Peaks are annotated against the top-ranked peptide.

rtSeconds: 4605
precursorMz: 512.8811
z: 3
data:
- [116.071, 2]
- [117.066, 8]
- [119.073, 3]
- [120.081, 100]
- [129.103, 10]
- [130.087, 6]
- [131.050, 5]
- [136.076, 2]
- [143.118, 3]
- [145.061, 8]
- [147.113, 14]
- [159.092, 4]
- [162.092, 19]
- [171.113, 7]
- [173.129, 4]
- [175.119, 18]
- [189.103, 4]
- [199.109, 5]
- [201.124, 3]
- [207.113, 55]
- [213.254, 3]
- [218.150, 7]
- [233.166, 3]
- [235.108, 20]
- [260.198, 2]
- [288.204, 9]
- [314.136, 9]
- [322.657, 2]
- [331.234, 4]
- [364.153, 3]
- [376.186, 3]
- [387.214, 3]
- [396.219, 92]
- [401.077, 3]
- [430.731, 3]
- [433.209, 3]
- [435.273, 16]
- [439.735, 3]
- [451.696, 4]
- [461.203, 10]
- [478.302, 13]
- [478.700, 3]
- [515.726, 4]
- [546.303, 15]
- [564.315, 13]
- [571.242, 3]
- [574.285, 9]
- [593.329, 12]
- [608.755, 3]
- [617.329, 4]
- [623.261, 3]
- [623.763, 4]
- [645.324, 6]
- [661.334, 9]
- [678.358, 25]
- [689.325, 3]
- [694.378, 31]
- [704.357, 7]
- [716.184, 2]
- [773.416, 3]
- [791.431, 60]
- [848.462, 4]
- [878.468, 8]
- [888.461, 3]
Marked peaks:
117.066  a2
120.081  immonium F
143.118  internal GI-28
145.061  b2
171.113  internal GI
175.119  y1
207.113  internal SF-28
235.108  internal SF
288.204  y2
435.273  y3
546.303  y4-18
564.315  y4
623.261  y10(2+)
661.334  y5-17
678.358  y5
848.462  y7
Putative peptide: GSFSEQGINEFLR, carrying an iron(III) ion in place of three protons (+52.911 Da) at an undetermined site, probable
Protein: Protein disulfide-isomerase A6 (PDIA6, Q15084) | Neutral mass: 1535.621 Da

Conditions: Source organism: Homo sapiens. Sample details: time: 7 h; method: label-free. The enzyme used for digestion was trypsin. Peptide fragmentation: HCD.